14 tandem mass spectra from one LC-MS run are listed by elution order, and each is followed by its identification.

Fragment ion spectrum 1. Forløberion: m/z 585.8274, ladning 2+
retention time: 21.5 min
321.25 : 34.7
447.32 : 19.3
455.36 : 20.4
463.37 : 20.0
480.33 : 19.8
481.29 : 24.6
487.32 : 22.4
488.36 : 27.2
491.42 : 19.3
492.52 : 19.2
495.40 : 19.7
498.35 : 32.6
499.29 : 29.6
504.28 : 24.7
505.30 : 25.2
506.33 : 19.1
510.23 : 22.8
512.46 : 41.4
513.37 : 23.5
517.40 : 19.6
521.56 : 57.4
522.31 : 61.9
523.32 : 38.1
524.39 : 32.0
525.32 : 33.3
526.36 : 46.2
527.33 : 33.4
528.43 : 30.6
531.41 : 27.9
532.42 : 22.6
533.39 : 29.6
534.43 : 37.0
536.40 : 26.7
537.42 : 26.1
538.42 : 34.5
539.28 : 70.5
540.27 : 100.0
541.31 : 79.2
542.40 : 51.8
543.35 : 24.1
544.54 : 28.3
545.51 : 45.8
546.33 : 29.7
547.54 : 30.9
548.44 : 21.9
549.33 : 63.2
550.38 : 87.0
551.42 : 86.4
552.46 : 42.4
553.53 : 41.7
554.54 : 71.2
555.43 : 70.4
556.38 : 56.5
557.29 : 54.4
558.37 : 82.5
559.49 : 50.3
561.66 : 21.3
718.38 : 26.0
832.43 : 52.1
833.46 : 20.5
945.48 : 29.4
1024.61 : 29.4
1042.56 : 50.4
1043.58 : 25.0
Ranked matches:
* KPLNTENQVK (confidence 0.99)
Protein's organism: Trypanosoma cruzi | Residues the ladder does not order: N7-V9
Fragment matches: 321.25 b3-H2O+; 488.36 y4+; 536.40 b5-H2O+; 554.54 b5+; 718.38 y6+; 832.43 y7+; 833.46 y7+ isotope; 945.48 y8+; 1024.61 b9+; 1042.56 y9+; 1043.58 y9+ isotope

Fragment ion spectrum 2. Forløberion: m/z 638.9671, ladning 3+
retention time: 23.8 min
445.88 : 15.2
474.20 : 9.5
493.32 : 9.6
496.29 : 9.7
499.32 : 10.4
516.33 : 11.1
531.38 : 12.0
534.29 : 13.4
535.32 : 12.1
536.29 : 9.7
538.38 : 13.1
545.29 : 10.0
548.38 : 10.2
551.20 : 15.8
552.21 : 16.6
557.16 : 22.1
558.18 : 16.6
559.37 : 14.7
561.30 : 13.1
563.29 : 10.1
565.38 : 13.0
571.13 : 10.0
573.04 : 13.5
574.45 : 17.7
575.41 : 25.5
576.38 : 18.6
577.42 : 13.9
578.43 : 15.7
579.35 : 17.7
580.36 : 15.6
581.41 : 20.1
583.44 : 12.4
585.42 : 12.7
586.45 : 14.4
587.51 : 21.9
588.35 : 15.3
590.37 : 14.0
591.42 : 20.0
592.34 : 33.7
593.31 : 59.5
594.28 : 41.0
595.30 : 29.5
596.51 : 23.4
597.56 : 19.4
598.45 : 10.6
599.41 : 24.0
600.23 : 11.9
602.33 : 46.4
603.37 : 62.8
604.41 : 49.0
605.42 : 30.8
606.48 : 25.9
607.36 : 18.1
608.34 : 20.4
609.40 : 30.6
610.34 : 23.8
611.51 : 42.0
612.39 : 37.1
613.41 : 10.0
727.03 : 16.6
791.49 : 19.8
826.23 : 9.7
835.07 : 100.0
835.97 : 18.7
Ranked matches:
* M[+15.9949]VSEAAKYESQDKEQR (confidence 0.95)
Protein's organism: Trypanosoma cruzi | Residues the ladder does not order: M1-V2, A6-R16
Fragment matches: 534.29 b5+; 727.03 y12++; 791.49 y13++; 835.07 y14++

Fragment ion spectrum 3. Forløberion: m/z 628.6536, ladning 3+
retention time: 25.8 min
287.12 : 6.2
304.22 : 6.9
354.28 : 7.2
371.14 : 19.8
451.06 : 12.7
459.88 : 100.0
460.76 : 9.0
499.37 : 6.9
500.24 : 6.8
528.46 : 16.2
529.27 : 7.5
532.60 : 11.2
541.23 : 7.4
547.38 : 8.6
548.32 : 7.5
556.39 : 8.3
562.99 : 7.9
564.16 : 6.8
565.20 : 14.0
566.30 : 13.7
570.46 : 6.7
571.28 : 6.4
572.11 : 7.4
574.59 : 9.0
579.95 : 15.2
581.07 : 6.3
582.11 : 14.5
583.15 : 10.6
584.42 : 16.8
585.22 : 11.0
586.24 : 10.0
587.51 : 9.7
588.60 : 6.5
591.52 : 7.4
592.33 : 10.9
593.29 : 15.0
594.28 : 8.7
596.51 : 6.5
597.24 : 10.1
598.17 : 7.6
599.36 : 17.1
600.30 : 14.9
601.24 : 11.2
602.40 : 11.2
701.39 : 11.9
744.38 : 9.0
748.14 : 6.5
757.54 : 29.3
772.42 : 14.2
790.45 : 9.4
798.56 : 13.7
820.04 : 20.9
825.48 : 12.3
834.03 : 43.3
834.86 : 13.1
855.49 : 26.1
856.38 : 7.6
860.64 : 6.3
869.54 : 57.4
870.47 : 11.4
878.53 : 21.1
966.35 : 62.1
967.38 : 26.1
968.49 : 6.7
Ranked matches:
* RVDGHTGQDFRPATGAAK (confidence 0.90)
Protein's organism: Trypanosoma cruzi | Residues the ladder does not order: R1-D3, G4-H5, T6-D9, F10-G15
Fragment matches: 371.14 b3+; 459.88 y9++; 565.20 b5+; 597.24 y7-H2O+; 757.54 y15++; 798.56 b15++; 834.03 b16++; 869.54 b17++; 966.35 b9+; 967.38 b9+ isotope

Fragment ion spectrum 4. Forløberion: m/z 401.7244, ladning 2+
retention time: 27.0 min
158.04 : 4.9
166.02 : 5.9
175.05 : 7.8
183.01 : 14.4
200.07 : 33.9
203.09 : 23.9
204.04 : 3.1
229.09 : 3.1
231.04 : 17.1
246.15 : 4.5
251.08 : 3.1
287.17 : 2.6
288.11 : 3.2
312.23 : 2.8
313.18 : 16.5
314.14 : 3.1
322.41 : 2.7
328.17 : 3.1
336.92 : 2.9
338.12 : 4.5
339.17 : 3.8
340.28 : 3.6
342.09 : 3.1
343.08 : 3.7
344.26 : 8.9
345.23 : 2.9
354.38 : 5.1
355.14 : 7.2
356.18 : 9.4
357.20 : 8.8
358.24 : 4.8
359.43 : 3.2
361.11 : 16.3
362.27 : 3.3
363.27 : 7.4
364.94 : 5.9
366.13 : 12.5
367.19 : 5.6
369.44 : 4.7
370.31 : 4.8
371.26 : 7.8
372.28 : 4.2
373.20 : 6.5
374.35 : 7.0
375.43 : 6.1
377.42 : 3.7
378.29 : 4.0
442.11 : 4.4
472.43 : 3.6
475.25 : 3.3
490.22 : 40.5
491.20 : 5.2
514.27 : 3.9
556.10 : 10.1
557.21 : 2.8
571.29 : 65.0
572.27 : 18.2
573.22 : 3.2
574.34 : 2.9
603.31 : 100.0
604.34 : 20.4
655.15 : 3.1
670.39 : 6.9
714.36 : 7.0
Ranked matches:
* AQLESVR (confidence 0.95)
Protein's organism: Trypanosoma cruzi | Residues the ladder does not order: S5-V6
Fragment matches: 158.04 y1-NH3+; 175.05 y1+; 183.01 b2-NH3+; 200.07 b2+; 313.18 b3+; 361.11 y3+; 362.27 y3+ isotope; 366.13 y6++; 442.11 b4+; 490.22 y4+; 491.20 y4+ isotope; 603.31 y5+; 604.34 y5+ isotope; 714.36 y6-NH3+

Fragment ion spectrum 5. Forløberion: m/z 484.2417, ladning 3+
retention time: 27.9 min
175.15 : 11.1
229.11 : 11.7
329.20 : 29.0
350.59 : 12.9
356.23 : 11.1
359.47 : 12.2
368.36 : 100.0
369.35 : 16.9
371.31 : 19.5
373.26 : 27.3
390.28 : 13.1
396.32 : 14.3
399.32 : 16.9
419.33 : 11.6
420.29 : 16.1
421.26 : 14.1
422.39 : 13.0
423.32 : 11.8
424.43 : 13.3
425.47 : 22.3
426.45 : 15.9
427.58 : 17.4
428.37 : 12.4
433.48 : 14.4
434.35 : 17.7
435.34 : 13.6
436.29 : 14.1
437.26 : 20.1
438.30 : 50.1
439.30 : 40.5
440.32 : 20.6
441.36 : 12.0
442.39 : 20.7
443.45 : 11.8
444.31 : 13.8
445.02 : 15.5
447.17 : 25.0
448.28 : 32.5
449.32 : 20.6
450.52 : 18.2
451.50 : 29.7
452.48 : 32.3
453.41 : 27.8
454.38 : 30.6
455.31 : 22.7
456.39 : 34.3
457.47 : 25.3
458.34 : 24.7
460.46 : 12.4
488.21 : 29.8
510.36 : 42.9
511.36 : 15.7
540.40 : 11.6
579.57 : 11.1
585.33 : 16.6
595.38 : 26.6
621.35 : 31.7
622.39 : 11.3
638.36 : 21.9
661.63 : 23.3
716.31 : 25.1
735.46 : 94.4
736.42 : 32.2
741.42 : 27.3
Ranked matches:
* KEDDPMPQHVVR (confidence 0.99)
Protein's organism: Trypanosoma cruzi | Residues the ladder does not order: K1-D4
Fragment matches: 175.15 y1+; 356.23 y3-NH3+ or b3-NH3+; 368.36 y6++; 373.26 y3+; 488.21 b4+; 510.36 y4+; 511.36 y4+ isotope; 585.33 b5+; 621.35 y5-NH3+; 622.39 y5-NH3+ isotope; 638.36 y5+; 716.31 b6+; 735.46 y6+; 736.42 y6+ isotope

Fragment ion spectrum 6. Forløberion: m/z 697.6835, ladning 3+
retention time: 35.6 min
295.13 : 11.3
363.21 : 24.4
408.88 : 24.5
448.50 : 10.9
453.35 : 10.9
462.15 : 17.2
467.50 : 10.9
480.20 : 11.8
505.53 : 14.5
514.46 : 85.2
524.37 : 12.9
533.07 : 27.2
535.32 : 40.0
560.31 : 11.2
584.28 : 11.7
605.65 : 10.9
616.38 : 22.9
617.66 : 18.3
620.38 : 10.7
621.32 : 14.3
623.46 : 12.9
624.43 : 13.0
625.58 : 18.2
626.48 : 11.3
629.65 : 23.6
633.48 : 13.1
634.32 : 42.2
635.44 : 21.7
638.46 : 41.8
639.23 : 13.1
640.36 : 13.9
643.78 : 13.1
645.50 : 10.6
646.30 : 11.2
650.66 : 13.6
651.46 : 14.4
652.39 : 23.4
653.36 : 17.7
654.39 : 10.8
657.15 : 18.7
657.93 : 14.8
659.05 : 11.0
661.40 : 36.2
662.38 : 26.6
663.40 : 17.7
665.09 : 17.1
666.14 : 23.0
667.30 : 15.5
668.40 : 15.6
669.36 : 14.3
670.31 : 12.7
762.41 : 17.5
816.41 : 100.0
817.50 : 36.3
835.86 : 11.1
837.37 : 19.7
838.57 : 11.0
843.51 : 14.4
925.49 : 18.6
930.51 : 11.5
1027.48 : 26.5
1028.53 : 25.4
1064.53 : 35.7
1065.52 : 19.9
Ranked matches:
* TPHTTAVELNPNPSESPTAK (confidence 0.90)
Protein's organism: Trypanosoma cruzi | Residues the ladder does not order: T1-E8, L9-N10, P13-K20
Fragment matches: 408.88 y8++; 514.46 y10++; 533.07 b10++; 638.46 b12++; 816.41 y8+; 817.50 y8+ isotope; 837.37 b8+; 930.51 y9+; 1027.48 y10+; 1064.53 b10+; 1065.52 b10+ isotope

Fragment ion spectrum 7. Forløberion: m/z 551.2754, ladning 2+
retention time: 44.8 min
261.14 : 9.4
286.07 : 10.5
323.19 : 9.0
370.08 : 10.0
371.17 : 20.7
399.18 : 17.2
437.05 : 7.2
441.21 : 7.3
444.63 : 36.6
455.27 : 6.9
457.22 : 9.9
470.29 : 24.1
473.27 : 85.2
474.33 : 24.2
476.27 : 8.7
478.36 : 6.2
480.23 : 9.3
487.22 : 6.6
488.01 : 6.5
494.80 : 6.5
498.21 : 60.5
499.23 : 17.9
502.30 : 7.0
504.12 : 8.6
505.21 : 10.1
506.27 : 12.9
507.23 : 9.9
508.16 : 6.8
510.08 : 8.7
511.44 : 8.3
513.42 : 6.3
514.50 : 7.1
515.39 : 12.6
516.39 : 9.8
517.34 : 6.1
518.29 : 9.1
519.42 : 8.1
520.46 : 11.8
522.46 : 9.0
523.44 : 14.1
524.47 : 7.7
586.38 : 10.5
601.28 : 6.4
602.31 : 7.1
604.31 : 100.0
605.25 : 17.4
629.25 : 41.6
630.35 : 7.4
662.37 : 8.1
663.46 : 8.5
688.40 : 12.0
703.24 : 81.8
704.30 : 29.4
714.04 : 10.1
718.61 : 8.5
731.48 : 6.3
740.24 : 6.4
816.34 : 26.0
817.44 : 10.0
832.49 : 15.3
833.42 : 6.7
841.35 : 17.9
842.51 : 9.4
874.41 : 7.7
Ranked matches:
* GPMLVMPDNK (confidence 0.99)
Protein's organism: Trypanosoma cruzi | Residues the ladder does not order: G1-M3, P7-D8, N9-K10
Fragment matches: 261.14 y2+; 286.07 b3+; 371.17 a4+; 399.18 b4+; 455.27 y4-H2O+; 473.27 y4+; 480.23 b5-H2O+; 498.21 b5+; 499.23 b5+ isotope; 601.28 a6+; 604.31 y5+; 605.25 y5+ isotope; 629.25 b6+; 630.35 b6+ isotope; 703.24 y6+; 704.30 y6+ isotope; 816.34 y7+; 817.44 y7+ isotope; 841.35 b8+; 842.51 b8+ isotope

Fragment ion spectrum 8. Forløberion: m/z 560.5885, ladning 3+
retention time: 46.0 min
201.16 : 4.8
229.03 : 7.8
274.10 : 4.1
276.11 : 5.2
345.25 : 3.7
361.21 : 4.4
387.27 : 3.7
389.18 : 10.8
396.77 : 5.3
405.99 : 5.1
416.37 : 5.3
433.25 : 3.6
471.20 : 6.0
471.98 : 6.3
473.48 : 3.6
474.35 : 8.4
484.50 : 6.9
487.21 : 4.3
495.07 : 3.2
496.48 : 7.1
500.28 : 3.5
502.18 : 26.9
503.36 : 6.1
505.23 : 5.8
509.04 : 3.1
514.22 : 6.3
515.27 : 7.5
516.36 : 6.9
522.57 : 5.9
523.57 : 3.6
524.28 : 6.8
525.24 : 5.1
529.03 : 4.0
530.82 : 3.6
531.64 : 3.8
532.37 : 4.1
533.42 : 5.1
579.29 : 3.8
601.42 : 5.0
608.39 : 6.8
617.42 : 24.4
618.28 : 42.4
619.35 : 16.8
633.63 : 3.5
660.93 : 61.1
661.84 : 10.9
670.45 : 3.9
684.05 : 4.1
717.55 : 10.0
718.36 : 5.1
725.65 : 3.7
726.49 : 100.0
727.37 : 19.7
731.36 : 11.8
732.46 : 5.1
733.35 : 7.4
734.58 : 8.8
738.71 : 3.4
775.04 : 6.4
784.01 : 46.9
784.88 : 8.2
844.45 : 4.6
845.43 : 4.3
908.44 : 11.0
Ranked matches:
* IDMSEYMEQHAVAR (confidence 0.99)
Protein's organism: Trypanosoma cruzi | Residues the ladder does not order: E5-Y6, M7-H10, V12-R14
Fragment matches: 201.16 a2+; 345.25 y3+; 416.37 y4+; 471.20 y8++; 617.42 y10++; 660.93 y11++; 717.55 y12-H2O++ or b12++; 726.49 y12++; 784.01 y13++

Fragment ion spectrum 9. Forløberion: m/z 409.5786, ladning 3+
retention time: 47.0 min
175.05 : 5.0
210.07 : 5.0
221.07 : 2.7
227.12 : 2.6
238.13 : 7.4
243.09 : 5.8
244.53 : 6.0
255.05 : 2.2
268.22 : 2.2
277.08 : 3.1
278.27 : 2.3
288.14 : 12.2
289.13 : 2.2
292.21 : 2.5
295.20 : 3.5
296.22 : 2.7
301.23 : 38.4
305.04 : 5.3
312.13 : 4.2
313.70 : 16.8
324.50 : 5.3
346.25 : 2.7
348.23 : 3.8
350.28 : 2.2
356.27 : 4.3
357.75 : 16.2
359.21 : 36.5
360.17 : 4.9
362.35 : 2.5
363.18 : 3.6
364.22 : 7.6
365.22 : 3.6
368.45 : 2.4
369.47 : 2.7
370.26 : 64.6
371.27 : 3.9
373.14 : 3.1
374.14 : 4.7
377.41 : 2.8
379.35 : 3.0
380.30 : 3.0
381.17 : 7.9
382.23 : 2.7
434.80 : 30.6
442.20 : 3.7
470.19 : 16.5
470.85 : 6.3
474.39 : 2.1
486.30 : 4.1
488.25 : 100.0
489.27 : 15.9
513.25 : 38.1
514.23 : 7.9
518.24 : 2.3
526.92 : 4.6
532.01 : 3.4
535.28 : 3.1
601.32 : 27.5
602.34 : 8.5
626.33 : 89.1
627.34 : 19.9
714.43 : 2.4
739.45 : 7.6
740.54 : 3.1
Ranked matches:
* RVDAALIEAIR (confidence 0.99)
Residues the ladder does not order: R1-V2, D3-A4
Fragment matches: 175.05 y1+; 238.13 b2-H2O+; 288.14 y2+; 301.23 y5++; 313.70 b6++; 357.75 y6++; 359.21 y3+; 360.17 y3+ isotope; 370.26 b7++; 434.80 b8++; 442.20 b4+; 470.19 b9++ or y4-H2O+; 486.30 y9++; 488.25 y4+; 489.27 y4+ isotope; 513.25 b5+; 514.23 b5+ isotope; 601.32 y5+; 602.34 y5+ isotope; 626.33 b6+; 627.34 b6+ isotope; 714.43 y6+; 739.45 b7+; 740.54 b7+ isotope

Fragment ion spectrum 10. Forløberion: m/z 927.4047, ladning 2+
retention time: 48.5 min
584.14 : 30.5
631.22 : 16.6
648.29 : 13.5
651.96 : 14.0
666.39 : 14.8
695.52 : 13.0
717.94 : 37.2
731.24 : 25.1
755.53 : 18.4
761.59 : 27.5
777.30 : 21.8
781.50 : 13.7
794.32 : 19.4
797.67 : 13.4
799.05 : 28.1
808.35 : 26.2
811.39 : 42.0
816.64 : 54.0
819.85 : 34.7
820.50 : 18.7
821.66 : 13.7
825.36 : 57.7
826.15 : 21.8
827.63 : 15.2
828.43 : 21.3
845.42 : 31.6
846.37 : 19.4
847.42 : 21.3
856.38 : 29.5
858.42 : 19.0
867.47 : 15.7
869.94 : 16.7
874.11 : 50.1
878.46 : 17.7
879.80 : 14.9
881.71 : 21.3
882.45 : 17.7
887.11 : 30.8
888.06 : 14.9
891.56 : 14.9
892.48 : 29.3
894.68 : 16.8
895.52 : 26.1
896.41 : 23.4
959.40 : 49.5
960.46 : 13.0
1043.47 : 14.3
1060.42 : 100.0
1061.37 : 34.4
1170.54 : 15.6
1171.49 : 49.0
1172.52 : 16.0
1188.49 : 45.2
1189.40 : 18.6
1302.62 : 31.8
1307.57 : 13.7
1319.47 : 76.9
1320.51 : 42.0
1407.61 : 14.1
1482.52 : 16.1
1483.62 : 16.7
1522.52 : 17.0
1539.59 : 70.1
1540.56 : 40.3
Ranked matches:
* SQVGYMQTNNFHNQW (confidence 0.99)
Protein's organism: Trypanosoma cruzi | Residues the ladder does not order: S1-Q2, N13-Q14
Fragment matches: 584.14 y4+; 648.29 b6-H2O+; 666.39 b6+; 731.24 y5+; 777.30 b7-NH3+; 794.32 b7+; 819.85 y13++; 825.36 b14++; 845.42 y6+; 846.37 y6+ isotope; 895.52 b8+; 959.40 y7+; 960.46 y7+ isotope; 1060.42 y8+; 1061.37 y8+ isotope; 1188.49 y9+; 1189.40 y9+ isotope; 1319.47 y10+; 1320.51 y10+ isotope; 1407.61 b12+; 1482.52 y11+; 1483.62 y11+ isotope; 1539.59 y12+; 1540.56 y12+ isotope

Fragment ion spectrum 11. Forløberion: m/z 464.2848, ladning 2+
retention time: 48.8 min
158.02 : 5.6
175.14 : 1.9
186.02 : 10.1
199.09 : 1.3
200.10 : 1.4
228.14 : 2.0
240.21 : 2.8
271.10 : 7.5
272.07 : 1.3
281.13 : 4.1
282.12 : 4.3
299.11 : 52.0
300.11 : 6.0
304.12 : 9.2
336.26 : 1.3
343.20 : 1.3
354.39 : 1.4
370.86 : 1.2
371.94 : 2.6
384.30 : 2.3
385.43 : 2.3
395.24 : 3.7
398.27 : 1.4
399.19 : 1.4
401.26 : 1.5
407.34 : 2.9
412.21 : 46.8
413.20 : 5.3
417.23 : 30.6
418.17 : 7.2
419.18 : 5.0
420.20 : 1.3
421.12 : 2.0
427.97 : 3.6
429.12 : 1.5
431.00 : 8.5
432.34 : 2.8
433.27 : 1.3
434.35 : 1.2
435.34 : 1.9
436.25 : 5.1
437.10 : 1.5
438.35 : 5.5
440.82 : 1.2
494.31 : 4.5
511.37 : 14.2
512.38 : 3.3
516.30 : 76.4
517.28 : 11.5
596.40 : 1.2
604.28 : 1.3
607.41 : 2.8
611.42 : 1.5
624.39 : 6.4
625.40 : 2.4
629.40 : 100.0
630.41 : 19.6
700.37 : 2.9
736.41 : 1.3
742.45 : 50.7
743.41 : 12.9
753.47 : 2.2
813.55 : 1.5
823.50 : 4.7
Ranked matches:
* NALLVLER (confidence 0.99)
Protein's organism: Trypanosoma cruzi | Residues the ladder does not order: none
Fragment matches: 186.02 b2+; 271.10 a3+; 281.13 b3-H2O+; 282.12 b3-NH3+; 299.11 b3+; 304.12 y2+; 395.24 b4-NH3+; 407.34 y7++; 412.21 b4+; 413.20 b4+ isotope; 417.23 y3+; 418.17 y3+ isotope; 494.31 b5-NH3+; 511.37 b5+; 512.38 b5+ isotope; 516.30 y4+; 517.28 y4+ isotope; 607.41 b6-NH3+; 624.39 b6+; 625.40 b6+ isotope; 629.40 y5+; 630.41 y5+ isotope; 742.45 y6+; 743.41 y6+ isotope; 753.47 b7+

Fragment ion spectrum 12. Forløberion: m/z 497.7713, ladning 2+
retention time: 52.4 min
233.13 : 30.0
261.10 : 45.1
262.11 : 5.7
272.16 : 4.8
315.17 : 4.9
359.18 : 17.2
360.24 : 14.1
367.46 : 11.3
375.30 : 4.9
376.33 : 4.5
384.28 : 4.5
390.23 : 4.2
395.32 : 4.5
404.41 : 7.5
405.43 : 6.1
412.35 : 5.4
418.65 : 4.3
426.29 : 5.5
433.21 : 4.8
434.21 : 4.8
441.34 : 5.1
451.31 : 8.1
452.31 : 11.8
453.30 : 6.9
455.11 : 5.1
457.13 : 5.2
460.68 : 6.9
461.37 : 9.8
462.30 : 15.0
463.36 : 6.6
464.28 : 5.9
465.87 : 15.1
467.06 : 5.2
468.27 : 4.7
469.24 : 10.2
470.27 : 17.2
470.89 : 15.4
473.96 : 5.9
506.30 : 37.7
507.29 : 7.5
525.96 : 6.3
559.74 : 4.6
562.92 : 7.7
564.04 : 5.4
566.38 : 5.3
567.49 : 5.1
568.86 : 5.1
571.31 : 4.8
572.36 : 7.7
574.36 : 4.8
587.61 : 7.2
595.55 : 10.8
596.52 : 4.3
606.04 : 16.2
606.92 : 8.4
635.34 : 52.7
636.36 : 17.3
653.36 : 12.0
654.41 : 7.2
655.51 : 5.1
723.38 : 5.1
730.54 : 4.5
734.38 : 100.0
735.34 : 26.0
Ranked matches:
* LFVEFSPR (confidence 0.99)
Protein's organism: Trypanosoma cruzi | Residues the ladder does not order: L1-F2, P7-R8
Fragment matches: 233.13 a2+; 261.10 b2+; 272.16 y2+; 359.18 y3+; 360.24 b3+; 506.30 y4+; 507.29 y4+ isotope; 635.34 y5+; 636.36 b5+; 723.38 b6+; 734.38 y6+; 735.34 y6+ isotope

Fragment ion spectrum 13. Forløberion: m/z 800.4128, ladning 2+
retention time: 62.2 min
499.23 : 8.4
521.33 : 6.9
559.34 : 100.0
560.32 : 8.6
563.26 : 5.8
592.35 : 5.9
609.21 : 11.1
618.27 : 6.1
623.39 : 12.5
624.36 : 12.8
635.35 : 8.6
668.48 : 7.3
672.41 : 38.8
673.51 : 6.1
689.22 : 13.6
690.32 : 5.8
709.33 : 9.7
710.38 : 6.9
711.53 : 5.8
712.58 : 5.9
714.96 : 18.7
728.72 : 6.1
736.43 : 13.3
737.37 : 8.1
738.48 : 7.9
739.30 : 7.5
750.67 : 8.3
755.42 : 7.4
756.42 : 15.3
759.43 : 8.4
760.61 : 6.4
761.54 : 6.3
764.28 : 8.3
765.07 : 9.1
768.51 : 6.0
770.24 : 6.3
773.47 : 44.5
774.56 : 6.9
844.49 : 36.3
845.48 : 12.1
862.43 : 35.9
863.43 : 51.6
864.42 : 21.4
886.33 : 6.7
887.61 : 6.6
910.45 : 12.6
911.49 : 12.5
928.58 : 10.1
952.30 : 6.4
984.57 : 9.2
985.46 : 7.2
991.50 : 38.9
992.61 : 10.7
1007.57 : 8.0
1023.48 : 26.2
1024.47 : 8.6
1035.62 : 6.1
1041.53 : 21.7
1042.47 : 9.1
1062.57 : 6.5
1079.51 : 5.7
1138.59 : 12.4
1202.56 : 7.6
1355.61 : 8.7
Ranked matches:
* FVSQFFATLPTDAR (confidence 0.90)
Protein's organism: Trypanosoma cruzi | Residues the ladder does not order: F1-F5, P10-R14
Fragment matches: 559.34 y5+; 560.32 y5+ isotope; 592.35 b5-NH3+; 609.21 b5+; 672.41 y6+; 673.51 y6+ isotope; 755.42 y7-H2O+; 756.42 b6+; 773.47 y7+; 774.56 y7+ isotope; 844.49 y8+; 845.48 y8+ isotope; 910.45 b8-H2O+; 928.58 b8+; 991.50 y9+; 992.61 y9+ isotope; 1023.48 b9-H2O+; 1024.47 b9-H2O+ isotope; 1041.53 b9+; 1042.47 b9+ isotope; 1138.59 y10+ or b10+

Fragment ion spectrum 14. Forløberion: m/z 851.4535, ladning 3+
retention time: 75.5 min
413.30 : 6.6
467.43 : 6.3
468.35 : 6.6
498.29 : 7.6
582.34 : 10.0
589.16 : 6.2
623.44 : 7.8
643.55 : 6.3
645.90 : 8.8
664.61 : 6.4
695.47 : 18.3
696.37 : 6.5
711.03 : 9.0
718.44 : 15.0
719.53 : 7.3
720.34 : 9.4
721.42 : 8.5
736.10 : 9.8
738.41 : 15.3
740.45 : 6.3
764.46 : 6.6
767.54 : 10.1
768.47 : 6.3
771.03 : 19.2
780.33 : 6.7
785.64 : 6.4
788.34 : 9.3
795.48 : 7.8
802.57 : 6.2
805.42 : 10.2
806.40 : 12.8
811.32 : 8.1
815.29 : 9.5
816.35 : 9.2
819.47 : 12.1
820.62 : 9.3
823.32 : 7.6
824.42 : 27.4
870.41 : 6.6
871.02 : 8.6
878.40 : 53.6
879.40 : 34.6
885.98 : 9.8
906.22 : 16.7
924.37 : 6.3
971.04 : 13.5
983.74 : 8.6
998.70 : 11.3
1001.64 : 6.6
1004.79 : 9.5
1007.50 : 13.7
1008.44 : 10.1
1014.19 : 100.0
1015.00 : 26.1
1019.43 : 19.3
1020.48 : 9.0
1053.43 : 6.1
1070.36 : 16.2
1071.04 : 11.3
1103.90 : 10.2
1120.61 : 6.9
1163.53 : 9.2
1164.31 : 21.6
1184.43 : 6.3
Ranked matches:
* LLDAISEAGNVTHLVSTLEELEAK (confidence 0.90)
Protein's organism: Trypanosoma cruzi | Residues the ladder does not order: D3-A4, S6-E7, A8-T12, H13-V15, T17-L18, E20-L21, E22-K24
Fragment matches: 413.30 b4+; 498.29 a5+; 589.16 y5+; 718.44 y6+; 719.53 y6+ isotope; 767.54 b15++; 795.48 b8-H2O+; 811.32 b16++; 906.22 y17++; 1001.64 y9-H2O+; 1014.19 y19++; 1019.43 y9+; 1020.48 y9+ isotope; 1071.04 y20++; 1103.90 b21++; 1163.53 y22++; 1184.43 b12+

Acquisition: The sample was obtained from Trypanosoma cruzi Dm28c. The study looks for protein interactors of the mRNA export factors TcSub2 and TceIF4AIII in Trypanosoma cruzi, to find new parts of the trypanosome mRNA maturation and export machinery. Each bait purification is paired with a wild-type control purification. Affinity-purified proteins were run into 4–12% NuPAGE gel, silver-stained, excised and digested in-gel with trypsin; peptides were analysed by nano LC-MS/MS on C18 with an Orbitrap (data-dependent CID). Sample details: strain: Dm28c; treatment: pull-down bait TcSub2. Digestion was done with trypsin. Acquisition instrument: LTQ Orbitrap XL ETD. Fragment masses are of low resolution, good to about 0.5 m/z.